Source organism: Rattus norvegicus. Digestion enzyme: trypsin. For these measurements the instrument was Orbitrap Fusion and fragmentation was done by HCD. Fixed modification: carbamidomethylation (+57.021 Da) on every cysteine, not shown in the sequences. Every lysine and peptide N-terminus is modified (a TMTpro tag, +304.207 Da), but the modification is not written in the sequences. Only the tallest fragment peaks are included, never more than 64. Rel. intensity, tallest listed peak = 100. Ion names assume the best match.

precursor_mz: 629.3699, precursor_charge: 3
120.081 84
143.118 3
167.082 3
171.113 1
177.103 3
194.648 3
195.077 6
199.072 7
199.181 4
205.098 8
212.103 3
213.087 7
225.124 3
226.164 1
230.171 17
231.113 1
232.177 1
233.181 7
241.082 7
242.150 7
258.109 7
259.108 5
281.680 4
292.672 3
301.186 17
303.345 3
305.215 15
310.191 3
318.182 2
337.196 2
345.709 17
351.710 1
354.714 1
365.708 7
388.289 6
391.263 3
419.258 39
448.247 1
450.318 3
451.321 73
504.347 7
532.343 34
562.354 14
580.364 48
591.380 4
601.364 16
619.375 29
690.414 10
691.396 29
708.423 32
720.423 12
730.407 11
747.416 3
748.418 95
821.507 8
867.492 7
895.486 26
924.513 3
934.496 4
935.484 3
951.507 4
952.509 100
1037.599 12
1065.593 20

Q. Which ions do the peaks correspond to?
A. y1 +K 451.321 | y1(2+) 226.164 | y2 +E 580.364 | y3 +Q 708.423 | y3(2+) 354.714 | y4 +I 821.507 | b1 +N 419.258 | b2 +L 532.343 | b3 +S 619.375 | b4 +E 748.418 | b5 +F 895.486 | b6 +G 952.509 | b7 +L 1065.593 | y2-H2O 562.354 | y2-H2O(2+) 281.680 | y3-H2O 690.414 | y3-NH3 691.396 | y3-H2O(2+) 345.709 | b3-H2O 601.364 | b4-H2O 730.407 | b6-H2O 934.496 | b6-NH3 935.484 | a1 391.263 | a2 504.347 | a3 591.380 | a4 720.423 | a5 867.492 | a6 924.513 | a7 1037.599 | int(GL-CO) 143.118 | int(GL) 171.113 | int(FG-CO) 177.103 | int(FG) 205.098 | int(IQ) 242.150 | int(QE) 258.109 | int(FGL) 318.182 | imm. F 120.081 | cleaved tag 305.215

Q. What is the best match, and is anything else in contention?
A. NLSEFGLIQEK
Match probability: 0.99